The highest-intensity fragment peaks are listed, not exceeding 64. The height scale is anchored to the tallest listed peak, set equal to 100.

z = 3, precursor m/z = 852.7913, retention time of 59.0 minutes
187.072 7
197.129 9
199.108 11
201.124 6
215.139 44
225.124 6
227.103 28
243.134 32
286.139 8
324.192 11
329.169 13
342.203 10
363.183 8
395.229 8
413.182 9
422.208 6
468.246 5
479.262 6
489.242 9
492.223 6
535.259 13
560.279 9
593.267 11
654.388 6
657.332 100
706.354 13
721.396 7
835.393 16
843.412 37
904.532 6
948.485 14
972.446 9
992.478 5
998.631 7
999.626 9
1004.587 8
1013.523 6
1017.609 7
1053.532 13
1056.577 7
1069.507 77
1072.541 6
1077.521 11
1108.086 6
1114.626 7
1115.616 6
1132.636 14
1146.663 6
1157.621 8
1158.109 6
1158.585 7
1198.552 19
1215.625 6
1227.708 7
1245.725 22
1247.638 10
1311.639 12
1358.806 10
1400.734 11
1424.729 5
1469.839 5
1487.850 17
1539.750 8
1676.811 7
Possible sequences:
1. EIVAAGLILHDIIEPEWPAGQER 0.90
Modifications: none
Theoretical neutral mass: 2555.3384 Da
Matched intensity: 71%
Bond coverage: 14 of 22
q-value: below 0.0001
Fragment matches:
ion	m/z
y4	489.242
y5	560.279
y6	657.332
y6²⁺	329.169
y7	843.412
y7²⁺	422.208
y8	972.446
y9	1069.507
y9²⁺	535.259
y10	1198.552
y11	1311.639
y12	1424.729
y13	1539.750
y14	1676.811
y20²⁺	1108.086
y21²⁺	1157.621
b2	243.134
b3	342.203
b7	654.388
b10	1017.609
b11	1132.636
b12	1245.725
b13	1358.806
b14	1487.850
b2-H2O	225.124
b3-H2O	324.192
b4-H2O	395.229
b11-H2O	1114.626
b12-H2O	1227.708
b14-H2O	1469.839
a2	215.139
internal-EP-CO	199.108
internal-EP	227.103
internal-PEW	413.182
internal-ILHD	479.262

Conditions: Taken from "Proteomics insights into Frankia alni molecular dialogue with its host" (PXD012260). The biological material was derived from Frankia alni ACN14a. The sample: strain: ACN14a. Protein digestion was performed with trypsin. Instrument | Q Exactive.